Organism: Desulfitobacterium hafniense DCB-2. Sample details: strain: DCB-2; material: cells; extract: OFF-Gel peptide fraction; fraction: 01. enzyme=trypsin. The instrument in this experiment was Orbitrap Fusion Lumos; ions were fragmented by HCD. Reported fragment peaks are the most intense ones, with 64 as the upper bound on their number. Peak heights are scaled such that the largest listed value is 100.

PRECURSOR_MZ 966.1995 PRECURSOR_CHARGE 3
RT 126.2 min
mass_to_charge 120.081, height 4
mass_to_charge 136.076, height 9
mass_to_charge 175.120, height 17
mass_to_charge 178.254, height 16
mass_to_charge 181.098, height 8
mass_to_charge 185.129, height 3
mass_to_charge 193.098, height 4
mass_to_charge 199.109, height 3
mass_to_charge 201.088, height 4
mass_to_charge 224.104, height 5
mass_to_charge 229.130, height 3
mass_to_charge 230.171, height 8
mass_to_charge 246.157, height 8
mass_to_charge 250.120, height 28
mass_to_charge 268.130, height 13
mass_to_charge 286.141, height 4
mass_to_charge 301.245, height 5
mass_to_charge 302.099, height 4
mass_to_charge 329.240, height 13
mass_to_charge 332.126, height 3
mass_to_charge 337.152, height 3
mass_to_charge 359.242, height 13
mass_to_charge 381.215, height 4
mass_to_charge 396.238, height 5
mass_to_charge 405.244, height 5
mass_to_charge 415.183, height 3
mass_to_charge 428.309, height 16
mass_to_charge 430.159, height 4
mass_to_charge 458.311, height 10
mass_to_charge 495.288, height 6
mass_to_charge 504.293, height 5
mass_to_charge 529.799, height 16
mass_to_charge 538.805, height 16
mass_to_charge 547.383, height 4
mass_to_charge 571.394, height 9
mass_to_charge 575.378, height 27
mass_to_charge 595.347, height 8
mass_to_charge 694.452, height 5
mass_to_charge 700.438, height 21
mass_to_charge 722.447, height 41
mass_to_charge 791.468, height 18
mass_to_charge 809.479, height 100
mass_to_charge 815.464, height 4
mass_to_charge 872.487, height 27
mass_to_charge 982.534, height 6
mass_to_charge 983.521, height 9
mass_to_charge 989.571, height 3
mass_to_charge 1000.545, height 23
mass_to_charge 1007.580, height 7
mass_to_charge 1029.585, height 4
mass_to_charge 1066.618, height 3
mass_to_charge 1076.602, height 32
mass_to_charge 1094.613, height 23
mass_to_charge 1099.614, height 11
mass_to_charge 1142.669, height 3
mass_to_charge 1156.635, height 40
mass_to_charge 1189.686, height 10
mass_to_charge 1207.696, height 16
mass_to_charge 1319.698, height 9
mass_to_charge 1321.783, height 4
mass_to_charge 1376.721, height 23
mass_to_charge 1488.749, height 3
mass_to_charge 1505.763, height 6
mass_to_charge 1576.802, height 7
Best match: [TMT6plex]-VVFFSPTSLLAEGYGVQGDEIVLAR
Confidence: 99%
Chemical formula: C131[13C]4H211N30[15N]O39; Bonds covered: 23 of 24; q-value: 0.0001; Observed mass: 2895.577 Da; Order not shown by the fragments: P6-T7
Marked peaks:
809.479: b5
722.447: b4
1156.635: y11
1076.602: b8-H2O
872.487: y8
575.378: b3
1000.545: y9
1094.613: b8
1376.721: y13
700.438: y6
791.468: b5-H2O
175.120: y1
428.309: b2
1207.696: b9
359.242: y3
268.130: internal SPT-H2O
329.240: b1
1099.614: y10
1189.686: b9-H2O
458.311: y4
1319.698: y12
571.394: y5
136.076: Imm-Y
983.521: y9-NH3
181.098: internal PT-H2O
230.171: cleaved tag
246.157: y2
1007.580: b7
1576.802: y15
982.534: y9-H2O
1505.763: y14
301.245: a1
694.452: a4
286.141: internal SPT
120.081: Imm-F
201.088: internal AE
815.464: y7
302.099: internal GDE
430.159: internal QGDE
547.383: a3
185.129: internal LA
989.571: b7-H2O
229.130: y2-NH3
199.109: internal PT
415.183: internal GDEI
1066.618: a8
1488.749: y14-NH3